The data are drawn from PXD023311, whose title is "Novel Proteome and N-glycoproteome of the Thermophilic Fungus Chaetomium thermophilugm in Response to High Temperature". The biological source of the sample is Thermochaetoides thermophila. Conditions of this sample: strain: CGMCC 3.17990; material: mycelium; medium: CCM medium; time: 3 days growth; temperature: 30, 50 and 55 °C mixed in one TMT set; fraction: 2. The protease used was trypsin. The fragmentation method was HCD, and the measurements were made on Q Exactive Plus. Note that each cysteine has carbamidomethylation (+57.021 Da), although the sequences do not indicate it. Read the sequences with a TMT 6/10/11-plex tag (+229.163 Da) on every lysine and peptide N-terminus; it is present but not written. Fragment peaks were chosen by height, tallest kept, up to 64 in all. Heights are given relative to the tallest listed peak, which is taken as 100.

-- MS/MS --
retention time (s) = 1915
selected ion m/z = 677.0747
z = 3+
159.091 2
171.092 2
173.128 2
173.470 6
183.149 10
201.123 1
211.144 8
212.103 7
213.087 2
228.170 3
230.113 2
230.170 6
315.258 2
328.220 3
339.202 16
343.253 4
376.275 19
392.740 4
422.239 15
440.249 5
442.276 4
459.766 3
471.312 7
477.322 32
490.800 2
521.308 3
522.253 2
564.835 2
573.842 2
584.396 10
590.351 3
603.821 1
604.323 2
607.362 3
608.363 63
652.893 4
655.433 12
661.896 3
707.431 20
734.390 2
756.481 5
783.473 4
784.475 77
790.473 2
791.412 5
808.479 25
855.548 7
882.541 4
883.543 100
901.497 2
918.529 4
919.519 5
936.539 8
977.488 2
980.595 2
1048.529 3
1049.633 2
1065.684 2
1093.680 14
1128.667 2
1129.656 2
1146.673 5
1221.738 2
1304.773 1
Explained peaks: internal TV-CO 173.128; internal PL-CO 183.149; internal TV 201.123; internal PL 211.144; internal QT-H2O 212.103; internal QT 230.113; whole tag 230.170; a1 315.258; internal PLQ 339.202; b1 343.253; y1 376.275; internal PLQT 440.249; y6-H2O++ 459.766; b2 471.312; y2 477.322; y8-H2O++ 564.835; y8++ 573.842; b3 584.396; y3-H2O 590.351; y3 608.363; b4 655.433; y4 707.431; a5 756.481; b5 784.475; y5-H2O 790.473; y5 808.479; a6 855.548; b6 883.543; y6-H2O 918.529; y6 936.539; b7 980.595; a8 1065.684; b8 1093.680; y8-H2O 1128.667; y8-NH3 1129.656; y8 1146.673; b9 1221.738; b10-H2O 1304.773
Peptide: IQIAEVPLQTVMTK
Probability: 0.99
PTMs: only the fixed ones
Calculated monoisotopic mass: 2028.2059 Da
Bonds covered: 13 of 13
Protein match: Prohibitin-like protein (CTHT_0006590, G0RYG3)
Observed mass: 2028.202 Da
Order not shown by the fragments: none